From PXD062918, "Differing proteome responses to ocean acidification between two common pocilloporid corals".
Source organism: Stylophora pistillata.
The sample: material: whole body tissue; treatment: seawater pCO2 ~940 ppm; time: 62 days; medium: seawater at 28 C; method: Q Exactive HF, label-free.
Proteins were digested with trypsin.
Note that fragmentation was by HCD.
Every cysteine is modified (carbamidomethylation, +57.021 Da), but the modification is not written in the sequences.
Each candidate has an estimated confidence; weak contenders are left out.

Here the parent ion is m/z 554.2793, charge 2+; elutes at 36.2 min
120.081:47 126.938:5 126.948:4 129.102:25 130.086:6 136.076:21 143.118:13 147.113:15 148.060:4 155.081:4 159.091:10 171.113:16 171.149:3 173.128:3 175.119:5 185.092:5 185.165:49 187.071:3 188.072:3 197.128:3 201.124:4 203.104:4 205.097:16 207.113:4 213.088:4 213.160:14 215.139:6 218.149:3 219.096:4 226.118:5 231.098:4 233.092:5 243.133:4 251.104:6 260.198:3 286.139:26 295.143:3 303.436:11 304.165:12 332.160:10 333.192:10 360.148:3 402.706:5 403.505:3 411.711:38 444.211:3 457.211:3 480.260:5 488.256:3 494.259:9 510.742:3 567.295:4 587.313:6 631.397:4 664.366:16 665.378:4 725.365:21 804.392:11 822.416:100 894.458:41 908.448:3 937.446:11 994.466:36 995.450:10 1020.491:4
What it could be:
1. IGDPGTSFWK, 99%
PTMs: none
Chemical formula: C52H74N12O15
Calculated monoisotopic mass: 1106.5397 Da
Bonds covered: 8 of 9
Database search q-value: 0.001
Neutral mass: 1106.544 Da
Residues whose order the peaks leave open: G5-T6
Ion assignments:
120.08  immonium F
129.10  y1-H2O
130.09  y1-NH3
143.12  a2
147.11  y1
155.08  internal PG
159.09  immonium W
171.11  b2
185.09  internal DP-CO
213.09  internal DP
286.14  b3
333.19  y2
402.71  y7-H2O++
411.71  y7++
480.26  y3
567.30  y4
725.37  y6
822.42  y7
937.45  y8
994.47  y9